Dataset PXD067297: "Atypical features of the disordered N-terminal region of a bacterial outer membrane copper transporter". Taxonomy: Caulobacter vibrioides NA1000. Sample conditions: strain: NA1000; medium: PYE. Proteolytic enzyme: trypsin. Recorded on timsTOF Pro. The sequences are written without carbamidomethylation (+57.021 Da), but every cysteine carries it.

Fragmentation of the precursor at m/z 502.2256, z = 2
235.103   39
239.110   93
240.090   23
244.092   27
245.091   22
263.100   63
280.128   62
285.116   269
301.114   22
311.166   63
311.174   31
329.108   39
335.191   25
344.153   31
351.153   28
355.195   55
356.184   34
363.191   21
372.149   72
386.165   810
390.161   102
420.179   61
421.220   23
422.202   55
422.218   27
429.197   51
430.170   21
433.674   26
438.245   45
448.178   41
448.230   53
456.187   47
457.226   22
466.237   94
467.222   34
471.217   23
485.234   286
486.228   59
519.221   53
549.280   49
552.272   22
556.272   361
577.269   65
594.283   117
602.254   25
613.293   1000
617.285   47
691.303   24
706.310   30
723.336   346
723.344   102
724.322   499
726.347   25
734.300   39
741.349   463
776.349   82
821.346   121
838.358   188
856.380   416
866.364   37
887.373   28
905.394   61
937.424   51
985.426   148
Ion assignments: 285.116 is y2 +HE, 386.165 is y3 +T, 485.234 is y4 +V, 556.272 is y5 +A, 613.293 is y6 +G, 741.349 is y7 +Q, 263.100 is b2 +FD, 448.178 is b4 +QG, 519.221 is b5 +A, 856.380 is b8 +VTH, 467.222 is y4-H2O, 723.344 is y7-H2O, 724.322 is y7-NH3, 838.358 is y8-H2O, 245.091 is b2-H2O, 430.170 is b4-H2O, 420.179 is b8-NH3++, 235.103 is a2, 244.092 is int DQ, 301.114 is int DQG, 372.149 is int DQGA
Sequence: FDQGAVTHE - firm
Monoisotopic mass: 1002.4407 Da; Mass error: -4.0 ppm; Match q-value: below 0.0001; Taxon: Caulobacter vibrioides; Specificity: one end was not made by the enzyme; Order taken from the database: F1-D2